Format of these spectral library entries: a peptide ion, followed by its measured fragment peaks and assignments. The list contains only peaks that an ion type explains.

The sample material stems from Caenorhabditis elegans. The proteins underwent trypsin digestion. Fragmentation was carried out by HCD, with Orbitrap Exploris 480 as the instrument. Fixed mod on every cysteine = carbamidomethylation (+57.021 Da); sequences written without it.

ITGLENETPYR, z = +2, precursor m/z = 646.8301
136.075 ... 12 "imm Y"
143.117 ... 17 "int GL-CO"
171.112 ... 7 "int GL"
175.118 ... 26 "y1"
187.143 ... 54 "a2"
197.128 ... 12 "b2-H2O"
215.138 ... 38 "b2"
254.150 ... 30 "b3-H2O"
272.159 ... 17 "b3"
401.203 ... 7 "int TGLE"
435.232 ... 34 "y3"
536.280 ... 32 "y4"
590.283 ... 12 "y10^2"
611.305 ... 6 "b6-NH3"
665.316 ... 12 "y5"
779.365 ... 48 "y6"
890.404 ... 8 "y7-H2O"
908.407 ... 63 "y7"
1021.483 ... 12 "y8"
1078.510 ... 100 "y9"
1179.559 ... 40 "y10"
Confidence: very strong, 99%

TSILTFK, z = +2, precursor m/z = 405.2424
120.080 ... 68 "imm F"
129.101 ... 44 "y1-H2O"
130.087 ... 31 "y1-NH3"
147.112 ... 71 "y1"
161.091 ... 93 "a2"
189.086 ... 79 "b2"
294.182 ... 53 "y2"
395.228 ... 72 "y3"
508.310 ... 87 "y4"
621.396 ... 95 "y5"
708.428 ... 100 "y6"
Confidence: very strong, 99%

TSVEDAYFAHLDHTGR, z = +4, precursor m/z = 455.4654
120.081 ... 40 "imm F"
136.075 ... 100 "imm Y"
159.075 ... 9 "int TG"
159.112 ... 64 "int SV-CO"
161.091 ... 48 "a2"
171.075 ... 11 "b2-H2O"
175.118 ... 10 "y1"
187.108 ... 15 "int SV"
189.087 ... 29 "b2"
201.123 ... 20 "int VE-CO"
209.103 ... 15 "int AH"
217.082 ... 9 "int ED-CO"
229.118 ... 10 "int VE"
232.141 ... 8 "y2"
245.077 ... 10 "int ED"
333.186 ... 11 "y3"
344.144 ... 11 "int VED"
356.169 ... 14 "int FAH"
409.210 ... 11 "y7-H2O^2"
418.213 ... 53 "y7^2"
453.728 ... 28 "y8^2"
470.247 ... 23 "y4"
527.261 ... 46 "y9^2"
585.271 ... 34 "y5"
608.794 ... 29 "y10^2"
644.310 ... 22 "y11^2"
698.355 ... 41 "y6"
701.822 ... 28 "y12^2"
757.837 ... 14 "y13-NH3^2"
835.415 ... 34 "y7"
906.448 ... 15 "y8"
Confidence: very strong, 99%

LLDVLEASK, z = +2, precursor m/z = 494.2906
129.102 ... 33 "y1-H2O"
147.112 ... 19 "y1"
199.179 ... 95 "a2"
227.174 ... 20 "b2"
234.144 ... 8 "y2"
305.182 ... 15 "y3"
328.183 ... 9 "int LDV"
342.204 ... 9 "b3"
429.241 ... 23 "y8-NH3^2"
434.225 ... 23 "y4"
547.307 ... 21 "y5"
646.372 ... 17 "y6"
761.401 ... 100 "y7"
874.487 ... 21 "y8"
Confidence: very strong, 99%

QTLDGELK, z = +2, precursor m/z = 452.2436
129.101 ... 80 "y1-H2O"
130.086 ... 37 "y1-NH3"
147.112 ... 62 "y1"
202.119 ... 10 "a2"
212.102 ... 20 "b2-H2O"
213.086 ... 9 "b2-NH3"
230.111 ... 4 "b2"
242.186 ... 7 "y2-H2O"
260.195 ... 69 "y2"
302.097 ... 19 "int DGE"
325.186 ... 6 "b3-H2O"
337.690 ... 6 "y6^2"
415.183 ... 12 "int LDGE"
440.215 ... 13 "b4-H2O"
443.235 ... 100 "precursor-H2O^2"
446.258 ... 53 "y4"
497.233 ... 7 "b5-H2O"
543.272 ... 9 "y5-H2O"
561.285 ... 98 "y5"
626.272 ... 47 "b6-H2O"
656.354 ... 7 "y6-H2O"
674.372 ... 58 "y6"
739.359 ... 10 "b7-H2O"
775.418 ... 16 "y7"
Confidence: very strong, 99%